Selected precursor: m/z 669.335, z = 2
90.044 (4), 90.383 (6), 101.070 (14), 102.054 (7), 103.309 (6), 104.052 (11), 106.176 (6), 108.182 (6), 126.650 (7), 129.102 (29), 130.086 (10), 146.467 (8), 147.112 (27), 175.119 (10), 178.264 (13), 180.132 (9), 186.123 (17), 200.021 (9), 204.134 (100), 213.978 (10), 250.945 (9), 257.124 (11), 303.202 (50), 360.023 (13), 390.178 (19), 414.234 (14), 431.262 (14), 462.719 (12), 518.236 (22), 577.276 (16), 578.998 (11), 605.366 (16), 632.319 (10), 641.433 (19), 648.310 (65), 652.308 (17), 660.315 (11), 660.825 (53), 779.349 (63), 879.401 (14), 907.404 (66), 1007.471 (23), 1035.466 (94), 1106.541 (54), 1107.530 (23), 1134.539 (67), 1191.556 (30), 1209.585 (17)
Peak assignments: 147.112 y1; 204.134 y2; 303.202 y3; 431.262 y4; 577.276 b4; 648.310 b5; 779.349 b6; 390.178 b6++; 907.404 b7; 1035.466 b8; 518.236 b8++; 1134.539 b9; 1191.556 b10; 129.102 y1-H2O; 130.086 y1-NH3; 186.123 y2-H2O; 414.234 y4-NH3; 1007.471 a8; 1106.541 a9; 660.825 precursor-NH3++; 257.124 internal-QQ; 101.070 imm Q; 102.054 imm E; 104.052 imm M
Best match: RYQEAMQQVGK (very high, 99%)
Mods: none
Molecular formula: C56H92N18O18S
Calculated monoisotopic mass: 1336.6558 Da
Bond coverage: 7 of 10

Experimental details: The proteins were cleaved with trypsin. Fragment ions were generated by HCD.